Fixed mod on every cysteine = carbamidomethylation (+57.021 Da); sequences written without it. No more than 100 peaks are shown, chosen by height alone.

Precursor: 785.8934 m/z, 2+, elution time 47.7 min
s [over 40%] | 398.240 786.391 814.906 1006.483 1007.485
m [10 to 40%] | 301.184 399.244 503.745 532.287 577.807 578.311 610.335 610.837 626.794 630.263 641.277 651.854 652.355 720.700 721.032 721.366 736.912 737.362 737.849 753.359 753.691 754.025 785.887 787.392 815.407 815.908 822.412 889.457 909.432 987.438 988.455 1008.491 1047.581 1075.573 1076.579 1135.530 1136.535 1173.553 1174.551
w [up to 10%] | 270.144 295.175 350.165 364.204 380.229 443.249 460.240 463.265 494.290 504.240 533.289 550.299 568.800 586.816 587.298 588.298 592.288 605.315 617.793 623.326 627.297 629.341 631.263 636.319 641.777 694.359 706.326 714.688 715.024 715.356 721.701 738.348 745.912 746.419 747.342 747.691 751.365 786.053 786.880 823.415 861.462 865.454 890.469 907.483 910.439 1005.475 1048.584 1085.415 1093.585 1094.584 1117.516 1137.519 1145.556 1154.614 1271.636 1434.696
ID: IGT[Phospho]PTRPCPLPPGK
Estimated probability: 90%
Modified residues: phosphorylation on T3
Formula: C66H112N19O21PS
Calculated monoisotopic mass: 1569.7739 Da
Precursor error: -1.0 ppm
Bonds covered: 4 of 13
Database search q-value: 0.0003
Protein's organism: Homo sapiens
Observed mass: 1569.772 Da
Order taken from the database: I1-T3, P4-R6, P7-L10, P12-K14
Matched peaks: 398.240 -> y4, 1075.573 -> b10-98, 736.912 -> precursor-98^2+, 1173.553 -> b10, 651.854 -> y12-98^2+, 301.184 -> y3, 610.335 -> y11^2+, 1076.579 -> b10-98 M+1, 1174.551 -> b10 M+1, 785.887 -> precursor^2+, 399.244 -> y4 M+1, 652.355 -> y12-98^2+ M+1, 626.794 -> b11-18^2+, 610.837 -> y11^2+ M+1, 751.365 -> y7-17, 380.229 -> y4-18, 586.816 -> b11-98^2+, 706.326 -> b6, 1145.556 -> a10, 865.454 -> y8, 494.290 -> y5-17, 627.297 -> b11-18^2+ M+1

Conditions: Taxonomy: Homo sapiens. Proteins were subjected to digestion with trypsin. Tandem mass spectra were obtained on Q Exactive HF-X by means of HCD fragmentation.